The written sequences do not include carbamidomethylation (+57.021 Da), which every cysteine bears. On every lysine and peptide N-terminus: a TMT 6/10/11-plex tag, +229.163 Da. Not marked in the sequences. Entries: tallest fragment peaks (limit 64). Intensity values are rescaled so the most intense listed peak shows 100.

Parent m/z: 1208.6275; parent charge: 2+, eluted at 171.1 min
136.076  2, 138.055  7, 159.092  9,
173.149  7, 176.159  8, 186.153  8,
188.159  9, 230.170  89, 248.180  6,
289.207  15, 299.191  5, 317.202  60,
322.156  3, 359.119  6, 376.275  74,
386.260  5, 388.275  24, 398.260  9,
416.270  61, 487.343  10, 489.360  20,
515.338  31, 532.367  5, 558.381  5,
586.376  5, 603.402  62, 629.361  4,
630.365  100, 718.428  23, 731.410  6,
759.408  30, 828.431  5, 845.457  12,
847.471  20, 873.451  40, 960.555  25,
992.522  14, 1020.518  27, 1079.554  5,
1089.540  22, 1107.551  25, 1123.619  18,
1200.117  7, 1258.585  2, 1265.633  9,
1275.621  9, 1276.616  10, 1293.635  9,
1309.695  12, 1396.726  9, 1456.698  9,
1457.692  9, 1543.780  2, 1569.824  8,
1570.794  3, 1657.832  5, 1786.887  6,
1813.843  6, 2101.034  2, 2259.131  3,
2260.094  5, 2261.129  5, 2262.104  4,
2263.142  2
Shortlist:
  SVVDENFSWYLEDNIK: 0.99
Theoretical neutral mass: 2415.2364 Da | Share of listed intensity explained: 89% | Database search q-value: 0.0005 | Protein: Ceruloplasmin (CP, P00450) | Organism: Homo sapiens
Peak assignments:
376.275  y1
489.360  y2
603.402  y3
718.428  y4
847.471  y5
960.555  y6
1123.619  y7
1309.695  y8
1396.726  y9
1657.832  y11
1786.887  y12
317.202  b1
416.270  b2
515.338  b3
630.365  b4
759.408  b5
873.451  b6
1020.518  b7
1107.551  b8
1293.635  b9
1456.698  b10
1813.843  b13
586.376  y3-NH3
398.260  b2-H2O
1089.540  b8-H2O
1275.621  b9-H2O
289.207  a1
388.275  a2
487.343  a3
731.410  a5
845.457  a6
992.522  a7
1079.554  a8
1265.633  a9
1200.117  p-NH3^2+
359.119  internal DEN
136.076  Y immonium
159.092  W immonium
230.170  tag ion
1276.616  b9-H2O M+1
1457.692  b10 M+1

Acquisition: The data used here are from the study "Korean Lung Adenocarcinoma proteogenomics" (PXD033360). In terms of species, the sample is from Homo sapiens. Sample conditions: material: lung tissue; clinical group: never-smoker lung adenocarcinoma without EGFR or ALK alteration; extract: tryptic peptides, high-pH reversed-phase fraction, global proteome; fraction: 12. Cleaved with trypsin. MS2 spectra: HCD, acquired on Q Exactive.